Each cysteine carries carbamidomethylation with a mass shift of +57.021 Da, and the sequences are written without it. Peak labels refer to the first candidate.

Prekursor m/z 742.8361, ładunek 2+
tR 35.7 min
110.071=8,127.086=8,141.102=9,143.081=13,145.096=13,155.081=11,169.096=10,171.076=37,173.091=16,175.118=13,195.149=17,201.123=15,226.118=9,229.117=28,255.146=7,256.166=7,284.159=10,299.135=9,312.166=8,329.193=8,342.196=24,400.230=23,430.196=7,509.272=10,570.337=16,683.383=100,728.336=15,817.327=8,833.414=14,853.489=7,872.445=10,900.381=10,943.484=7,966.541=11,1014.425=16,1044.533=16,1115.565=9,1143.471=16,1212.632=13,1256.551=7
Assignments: 175.118 = y1+ | 728.336 = y5+ | 900.381 = y7+ | 1014.425 = y8+ | 1143.471 = y9+ | 1256.551 = y10+ | 229.117 = b2+ | 201.123 = a2+
Interpretation: VEIENGDYNFER - 99%
Mods: none | Monoisotopic mass: 1483.6579 Da | Precursor mass error: -0.2 ppm | Cleavages seen: 6 of 11 | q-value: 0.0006 | Order not fixed by the main ion series: V1-E2, G6-D7, Y8-E11

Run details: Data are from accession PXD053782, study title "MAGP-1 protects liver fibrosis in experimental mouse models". The sample was obtained from Mus musculus. The study asks how loss of the microfibril protein MFAP-2 affects the extracellular matrix in fibrotic mouse liver. Livers from Mfap2 knockout mice and wild-type littermates, both given carbon tetrachloride (CCl4) for 8 weeks, were decellularized, and the insoluble matrisome of the scaffolds was compared by label-free proteomics. Experimental condition: material: liver extracellular matrix scaffold; genotype: wild type (Mfap2+/+ littermate); treatment: carbon tetrachloride (CCl4) injection; time: 8 weeks of CCl4; extract: decellularized insoluble matrix, in-solution digest. The digest was prepared with trypsin. The peptide ions were fragmented by HCD; the mass spectrometer was LTQ Orbitrap Elite.